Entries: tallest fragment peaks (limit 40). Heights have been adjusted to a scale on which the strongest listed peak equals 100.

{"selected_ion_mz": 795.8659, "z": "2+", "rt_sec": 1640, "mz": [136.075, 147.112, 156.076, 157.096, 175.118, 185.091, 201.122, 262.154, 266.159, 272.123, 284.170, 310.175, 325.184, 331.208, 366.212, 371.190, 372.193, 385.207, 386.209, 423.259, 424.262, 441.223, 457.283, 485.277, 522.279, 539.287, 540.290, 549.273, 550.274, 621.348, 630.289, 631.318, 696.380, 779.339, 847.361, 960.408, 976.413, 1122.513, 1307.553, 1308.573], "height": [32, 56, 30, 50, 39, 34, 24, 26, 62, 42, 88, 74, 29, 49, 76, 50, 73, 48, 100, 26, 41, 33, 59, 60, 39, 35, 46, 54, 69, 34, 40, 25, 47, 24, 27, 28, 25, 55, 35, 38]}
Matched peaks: y1 = 147.11; a2 = 157.10; b2 = 185.09; y2-18 = 266.16; y2 = 284.17; y11(2+) = 630.29; y5 = 631.32; b9 = 960.41; y10 = 1122.51; b12 = 1307.55
Best match: SPFHGFSAEFAEHK (prob. 0.90)
Formula: C74H99N19O21 | Theoretical neutral mass: 1589.7263 Da | Precursor mass error: -5.7 ppm | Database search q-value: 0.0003 | Organism: Flavobacterium johnsoniae | Observed mass: 1589.717 Da

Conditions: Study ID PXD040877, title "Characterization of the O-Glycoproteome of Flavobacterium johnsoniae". Material from Flavobacterium johnsoniae UW101 was analysed. Sample details: strain: UW101; material: soluble fraction; extract: SDS-PAGE gel bands, trypsin digest. The protease used was trypsin. These spectra were measured on Orbitrap Fusion Lumos.